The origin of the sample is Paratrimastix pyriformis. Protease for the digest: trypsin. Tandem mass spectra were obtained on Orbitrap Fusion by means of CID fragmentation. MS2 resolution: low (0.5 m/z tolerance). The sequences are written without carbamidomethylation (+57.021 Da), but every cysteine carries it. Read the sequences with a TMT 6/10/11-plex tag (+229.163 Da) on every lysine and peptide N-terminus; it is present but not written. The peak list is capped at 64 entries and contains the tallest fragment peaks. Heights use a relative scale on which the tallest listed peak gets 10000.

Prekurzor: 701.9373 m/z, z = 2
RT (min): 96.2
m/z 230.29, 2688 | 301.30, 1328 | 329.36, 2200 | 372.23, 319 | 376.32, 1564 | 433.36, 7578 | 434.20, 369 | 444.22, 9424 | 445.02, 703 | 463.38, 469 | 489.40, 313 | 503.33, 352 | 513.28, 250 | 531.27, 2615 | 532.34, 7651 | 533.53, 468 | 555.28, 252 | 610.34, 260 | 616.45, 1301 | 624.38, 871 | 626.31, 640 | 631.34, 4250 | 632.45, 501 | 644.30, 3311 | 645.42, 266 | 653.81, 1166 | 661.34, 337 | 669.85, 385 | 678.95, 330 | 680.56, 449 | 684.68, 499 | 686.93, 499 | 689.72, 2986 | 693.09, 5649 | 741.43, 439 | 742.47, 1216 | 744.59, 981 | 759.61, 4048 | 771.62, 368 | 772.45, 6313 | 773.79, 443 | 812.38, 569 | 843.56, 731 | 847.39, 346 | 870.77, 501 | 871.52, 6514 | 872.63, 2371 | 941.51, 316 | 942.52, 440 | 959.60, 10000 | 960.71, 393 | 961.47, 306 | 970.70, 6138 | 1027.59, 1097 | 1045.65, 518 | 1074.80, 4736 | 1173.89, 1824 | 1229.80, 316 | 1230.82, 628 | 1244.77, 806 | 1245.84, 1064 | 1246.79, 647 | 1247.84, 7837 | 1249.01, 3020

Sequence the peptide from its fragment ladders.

A neutral mass of 1401.860 Da follows from the precursor at m/z 701.9373 with charge 2+.

In the y series, reading runs from the C-terminus and begins at water plus a proton (19.018):
y1 376.32: +357.30 = K(+229.16)
y2 433.36: +57.04 = G
y3 532.34: +98.98 = V
y4 631.34: +99.00 = V
y5 759.61: +128.27 = Q
y7 959.60: +199.99 = a mass that would fit A + E, or L/I + S, or T + V
y8 1074.80: +115.20 = D
Last y ion to MH+: 328.07 = V with the terminal +229.16

b series, read from the N-terminus, starting from a proton (1.007):
b1 329.36: +328.35 = V with the terminal +229.16
b2 444.22: +114.86 = D
b3 531.27: +87.05 = S
b4 644.30: +113.03 = L/I
b5 772.45: +128.15 = Q
b6 871.52: +99.07 = V
b7 970.70: +99.18 = V
b8 1027.59: +56.89 = G
From the final b ion to the whole peptide (MH+ minus water): 357.27 = K(+229.16)

Assigned peptide VDSLQVVGK, theoretical mass 1401.860 Da. The mass differences alone cannot distinguish L from I.

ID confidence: 99%
Assigned peaks: {"301.30": "a1", "329.36": "b1", "376.32": "y1", "433.36": "y2", "434.20": "y2 iso1", "444.22": "b2", "445.02": "b2 iso1", "503.33": "a3", "513.28": "b3-H2O", "531.27": "b3", "532.34": "y3", "533.53": "y3 iso1", "616.45": "a4", "626.31": "b4-H2O", "631.34": "y4", "632.45": "y4 iso1", "644.30": "b4", "645.42": "b4 iso1", "693.09": "precursor-H2O 2+", "742.47": "y5-NH3", "759.61": "y5", "772.45": "b5", "843.56": "a6", "871.52": "b6", "941.51": "y7-H2O", "959.60": "y7", "960.71": "y7 iso1", "970.70": "b7", "1027.59": "b8", "1074.80": "y8"}